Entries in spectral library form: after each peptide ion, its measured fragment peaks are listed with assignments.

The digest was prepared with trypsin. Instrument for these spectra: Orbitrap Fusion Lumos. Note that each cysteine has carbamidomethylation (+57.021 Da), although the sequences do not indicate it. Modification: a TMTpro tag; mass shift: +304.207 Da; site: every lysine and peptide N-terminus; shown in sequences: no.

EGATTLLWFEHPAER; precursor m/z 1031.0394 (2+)
m_z:175.1184 intensity:10 id:y1; m_z:226.8111 intensity:41; m_z:226.8272 intensity:100; m_z:241.1042 intensity:5; m_z:248.5890 intensity:5;
m_z:305.2122 intensity:8 id:cleaved tag; m_z:434.2549 intensity:19 id:b1; m_z:451.3180 intensity:17; m_z:472.2489 intensity:20 id:y4; m_z:542.9815 intensity:6;
m_z:562.3145 intensity:9 id:b3; m_z:591.8098 intensity:8; m_z:609.3084 intensity:32 id:y5; m_z:624.9091 intensity:6; m_z:663.3633 intensity:7 id:b4;
m_z:721.8521 intensity:7; m_z:746.4276 intensity:6; m_z:764.4063 intensity:13 id:b5; m_z:813.8920 intensity:7; m_z:877.4926 intensity:10 id:b6;
m_z:878.4918 intensity:11 id:b6 M+1; m_z:990.5704 intensity:12 id:b7; m_z:1009.5169 intensity:8; m_z:1022.5283 intensity:16 id:p-NH3²⁺; m_z:1069.2811 intensity:6;
m_z:1071.4984 intensity:13 id:y8; m_z:1072.5023 intensity:16 id:y8 M+1; m_z:1185.5787 intensity:7; m_z:1201.6372 intensity:6; m_z:1298.6708 intensity:7;
m_z:1434.7045 intensity:7; m_z:1453.7659 intensity:7; m_z:1500.7695 intensity:8; m_z:1628.8236 intensity:18; m_z:1883.9320 intensity:6;
m_z:1887.9401 intensity:8; m_z:1900.9353 intensity:24; m_z:1901.9373 intensity:68; m_z:1905.9498 intensity:28
Assignment confidence: 0.99

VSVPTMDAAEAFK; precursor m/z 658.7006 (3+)
m_z:120.0808 intensity:5 id:imm. F; m_z:201.0872 intensity:8 id:internal-AE; m_z:226.8126 intensity:17; m_z:226.8286 intensity:31; m_z:243.8121 intensity:2;
m_z:247.0746 intensity:5 id:internal-MD; m_z:285.6759 intensity:2; m_z:299.6966 intensity:3 id:y2²⁺; m_z:305.2151 intensity:3 id:cleaved tag; m_z:318.1111 intensity:5 id:internal-MDA;
m_z:344.2215 intensity:5; m_z:385.7437 intensity:2; m_z:388.2855 intensity:3; m_z:394.7435 intensity:5; m_z:404.2822 intensity:14 id:b1;
m_z:427.1633 intensity:6; m_z:445.1743 intensity:56 id:internal-PTMD; m_z:451.2594 intensity:5; m_z:451.3192 intensity:42 id:y1; m_z:460.2627 intensity:3;
m_z:477.0103 intensity:3; m_z:491.3145 intensity:21 id:b2; m_z:508.7732 intensity:16; m_z:516.2126 intensity:8 id:internal-PTMDA; m_z:553.2973 intensity:15;
m_z:562.3885 intensity:6 id:a3; m_z:572.3725 intensity:16 id:b3-H2O; m_z:589.3798 intensity:6; m_z:590.3820 intensity:100 id:b3; m_z:598.3874 intensity:47 id:y2;
m_z:669.4251 intensity:29 id:y3; m_z:676.3863 intensity:3; m_z:709.3578 intensity:3; m_z:745.3422 intensity:3; m_z:770.4787 intensity:11 id:b5-H2O;
m_z:780.4500 intensity:3 id:y4-H2O; m_z:787.4820 intensity:2; m_z:788.4815 intensity:20 id:b5; m_z:798.3825 intensity:2; m_z:798.4664 intensity:10 id:y4;
m_z:869.5050 intensity:6 id:y5; m_z:876.9709 intensity:2; m_z:919.5240 intensity:4 id:b6; m_z:956.5140 intensity:3; m_z:1034.5514 intensity:12 id:b7;
m_z:1105.5947 intensity:3 id:b8; m_z:1156.5343 intensity:3; m_z:1176.6265 intensity:3 id:b9; m_z:1366.7263 intensity:3
Assignment confidence: 0.99

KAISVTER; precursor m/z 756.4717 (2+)
m_z:175.1189 intensity:10 id:y1; m_z:226.8101 intensity:3; m_z:226.8253 intensity:21; m_z:232.1767 intensity:3; m_z:233.1797 intensity:4;
m_z:276.8800 intensity:2; m_z:299.0614 intensity:2; m_z:435.4571 intensity:1; m_z:488.2556 intensity:3; m_z:490.8357 intensity:2;
m_z:491.2787 intensity:2; m_z:504.8372 intensity:3 id:b4²⁺; m_z:538.2601 intensity:4; m_z:554.3724 intensity:3 id:b5²⁺; m_z:591.3074 intensity:4 id:y5;
m_z:660.4104 intensity:2 id:b7-H2O²⁺; m_z:669.4181 intensity:2 id:b7²⁺; m_z:678.4266 intensity:2; m_z:726.4542 intensity:8; m_z:737.5151 intensity:2 id:b1;
m_z:745.3255 intensity:4; m_z:747.4672 intensity:6 id:p-H2O²⁺; m_z:747.9582 intensity:20 id:p-NH3²⁺; m_z:775.4333 intensity:3 id:y7; m_z:808.5497 intensity:2 id:b2;
m_z:843.6412 intensity:2; m_z:921.6338 intensity:2 id:b3; m_z:1022.4926 intensity:6; m_z:1137.5201 intensity:2; m_z:1176.6884 intensity:2;
m_z:1177.7007 intensity:3; m_z:1207.7349 intensity:3; m_z:1208.7858 intensity:2 id:b6; m_z:1279.7717 intensity:5; m_z:1280.7714 intensity:7;
m_z:1282.7716 intensity:2; m_z:1291.7823 intensity:2; m_z:1333.7784 intensity:8; m_z:1334.7740 intensity:13; m_z:1350.8000 intensity:39;
m_z:1351.6210 intensity:8; m_z:1351.8009 intensity:100; m_z:1352.6190 intensity:12; m_z:1355.8146 intensity:33; m_z:1380.8019 intensity:7
Assignment confidence: 0.99

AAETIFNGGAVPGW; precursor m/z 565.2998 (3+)
m_z:120.0806 intensity:18 id:imm. F; m_z:155.0810 intensity:8 id:internal-PG; m_z:159.0912 intensity:5 id:imm. W; m_z:188.0701 intensity:19; m_z:205.0969 intensity:10 id:y1;
m_z:223.9618 intensity:4; m_z:226.8215 intensity:100; m_z:229.0928 intensity:5 id:internal-NGG; m_z:243.3947 intensity:4; m_z:262.1178 intensity:29 id:y2;
m_z:300.1298 intensity:7 id:internal-NGGA; m_z:330.1863 intensity:10; m_z:331.1398 intensity:6; m_z:359.1706 intensity:54 id:y3; m_z:376.2503 intensity:4 id:b1;
m_z:386.7301 intensity:12; m_z:395.7379 intensity:4; m_z:447.2888 intensity:15 id:b2; m_z:451.3185 intensity:5; m_z:469.2691 intensity:4;
m_z:476.9971 intensity:5; m_z:477.0669 intensity:5; m_z:523.0503 intensity:4; m_z:554.8002 intensity:25; m_z:576.3294 intensity:32 id:b3;
m_z:659.3666 intensity:29 id:b4-H2O; m_z:676.3793 intensity:4; m_z:677.3779 intensity:57 id:b4; m_z:745.3353 intensity:4; m_z:762.4698 intensity:6 id:a5;
m_z:772.4507 intensity:13 id:b5-H2O; m_z:790.4608 intensity:47 id:b5; m_z:937.5317 intensity:9 id:b6; m_z:976.5842 intensity:5; m_z:1126.7001 intensity:5;
m_z:1156.0702 intensity:6; m_z:1618.1509 intensity:5
Assignment confidence: 0.99

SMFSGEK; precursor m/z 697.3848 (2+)
m_z:226.8161 intensity:11; m_z:226.8322 intensity:4; m_z:230.1699 intensity:2; m_z:232.1765 intensity:8; m_z:233.1796 intensity:9;
m_z:251.2036 intensity:1; m_z:305.2137 intensity:8 id:cleaved tag; m_z:364.2507 intensity:4 id:a1; m_z:374.2383 intensity:1; m_z:388.2870 intensity:4;
m_z:392.2461 intensity:21 id:b1; m_z:420.2069 intensity:1; m_z:451.3193 intensity:17 id:y1; m_z:476.2471 intensity:1; m_z:495.2925 intensity:4 id:a2;
m_z:505.2755 intensity:3 id:b2-H2O; m_z:523.2864 intensity:16 id:b2; m_z:563.2816 intensity:1; m_z:564.2762 intensity:4; m_z:580.3621 intensity:3 id:y2;
m_z:637.3831 intensity:15 id:y3; m_z:642.3603 intensity:6 id:a3; m_z:670.3545 intensity:19 id:b3; m_z:679.4331 intensity:3; m_z:688.3806 intensity:7 id:p-H2O²⁺;
m_z:706.4028 intensity:1 id:y4-H2O; m_z:710.3461 intensity:2; m_z:711.3461 intensity:2; m_z:724.4152 intensity:21 id:y4; m_z:729.3939 intensity:1 id:a4;
m_z:745.1848 intensity:1; m_z:757.3864 intensity:14 id:b4; m_z:785.3464 intensity:1; m_z:814.4067 intensity:6 id:b5; m_z:842.3856 intensity:2;
m_z:871.4832 intensity:14 id:y5; m_z:915.4542 intensity:5 id:a6; m_z:928.4151 intensity:1; m_z:929.4196 intensity:2; m_z:943.4506 intensity:16 id:b6;
m_z:960.4783 intensity:1; m_z:961.4590 intensity:5; m_z:983.4391 intensity:1; m_z:1000.4487 intensity:2; m_z:1001.4506 intensity:2;
m_z:1002.5260 intensity:10 id:y6; m_z:1003.4458 intensity:1; m_z:1071.5470 intensity:1; m_z:1073.4954 intensity:2; m_z:1089.5552 intensity:10;
m_z:1144.5596 intensity:1; m_z:1161.5897 intensity:7; m_z:1164.6040 intensity:3; m_z:1197.6105 intensity:2; m_z:1214.6163 intensity:3;
m_z:1215.6106 intensity:10; m_z:1232.6272 intensity:62; m_z:1233.6260 intensity:100; m_z:1237.6366 intensity:28
Assignment confidence: 0.99